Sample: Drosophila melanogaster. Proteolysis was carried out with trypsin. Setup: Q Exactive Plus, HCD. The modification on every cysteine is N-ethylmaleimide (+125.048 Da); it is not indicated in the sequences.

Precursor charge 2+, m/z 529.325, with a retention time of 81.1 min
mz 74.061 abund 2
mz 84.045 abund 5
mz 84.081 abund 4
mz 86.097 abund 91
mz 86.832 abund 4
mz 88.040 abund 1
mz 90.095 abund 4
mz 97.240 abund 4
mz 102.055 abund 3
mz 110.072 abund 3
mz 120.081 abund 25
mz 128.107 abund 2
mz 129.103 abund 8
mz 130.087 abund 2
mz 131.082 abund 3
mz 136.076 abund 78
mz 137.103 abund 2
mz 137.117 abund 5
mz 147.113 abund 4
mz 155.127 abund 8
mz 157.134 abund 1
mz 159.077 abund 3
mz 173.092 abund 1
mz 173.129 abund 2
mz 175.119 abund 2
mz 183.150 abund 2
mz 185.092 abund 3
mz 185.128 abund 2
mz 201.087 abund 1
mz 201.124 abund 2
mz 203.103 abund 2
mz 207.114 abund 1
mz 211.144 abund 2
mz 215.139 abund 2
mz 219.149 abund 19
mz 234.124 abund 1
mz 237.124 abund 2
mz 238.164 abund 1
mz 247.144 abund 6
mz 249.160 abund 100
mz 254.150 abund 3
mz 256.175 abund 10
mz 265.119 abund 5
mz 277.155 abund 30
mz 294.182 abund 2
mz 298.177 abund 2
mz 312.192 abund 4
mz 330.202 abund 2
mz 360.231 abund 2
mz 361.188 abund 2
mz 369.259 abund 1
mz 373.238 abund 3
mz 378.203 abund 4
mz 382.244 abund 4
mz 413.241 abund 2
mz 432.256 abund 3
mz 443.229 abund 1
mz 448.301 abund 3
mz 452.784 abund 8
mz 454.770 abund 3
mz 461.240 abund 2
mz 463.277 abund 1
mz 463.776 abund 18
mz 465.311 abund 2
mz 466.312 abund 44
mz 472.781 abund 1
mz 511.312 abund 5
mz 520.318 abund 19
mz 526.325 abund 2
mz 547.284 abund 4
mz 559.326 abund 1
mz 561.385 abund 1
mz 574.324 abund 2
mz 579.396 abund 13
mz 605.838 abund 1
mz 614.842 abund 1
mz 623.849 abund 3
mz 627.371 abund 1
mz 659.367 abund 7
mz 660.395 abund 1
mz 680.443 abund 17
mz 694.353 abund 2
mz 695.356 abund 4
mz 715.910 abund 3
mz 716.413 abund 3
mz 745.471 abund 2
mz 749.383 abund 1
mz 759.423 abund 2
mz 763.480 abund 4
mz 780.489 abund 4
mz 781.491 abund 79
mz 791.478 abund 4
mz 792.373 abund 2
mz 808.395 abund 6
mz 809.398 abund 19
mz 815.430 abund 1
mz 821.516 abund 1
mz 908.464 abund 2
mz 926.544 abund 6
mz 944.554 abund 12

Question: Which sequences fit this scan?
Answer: LYTTLPLTK(+8)
Match confidence: very high, 99%

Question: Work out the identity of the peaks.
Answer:
mz,ion
249.16,a2
86.10,L/I immonium
781.49,y7
136.08,Y immonium
466.31,y4
277.16,b2
520.32,prec-H2O++
463.78,y8-H2O++
680.44,y6
579.40,y5
944.55,y8
256.18,y2
155.13,y1
926.54,y8-H2O
137.12,y1-H2O
265.12,int YT
312.19,int TLP
382.24,y7-H2O++
378.20,b3
763.48,y7-H2O
448.30,y4-H2O
185.09,int TT-H2O
74.06,T immonium
294.18,int TLP-H2O
237.12,int YT-CO
461.24,b4-H2O
203.10,int TT
413.24,int TTLP
211.14,int LP
574.32,b5-H2O
215.14,int TL
183.15,int LP-CO
472.78,y8++
369.26,y3
238.16,y2-H2O
561.39,y5-H2O

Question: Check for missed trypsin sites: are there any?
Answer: No site was missed.

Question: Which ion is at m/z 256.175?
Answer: The signal at m/z 256.175 corresponds to y2, namely the last 2 residues (TK), charge 1+.

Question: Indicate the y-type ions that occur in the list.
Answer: y1, y2, y3, y4, y5, y6, y7 and y8.

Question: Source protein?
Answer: Eukaryotic translation initiation factor 3 subunit L (eIF3l, Q9VTU4), residues 438 to 446.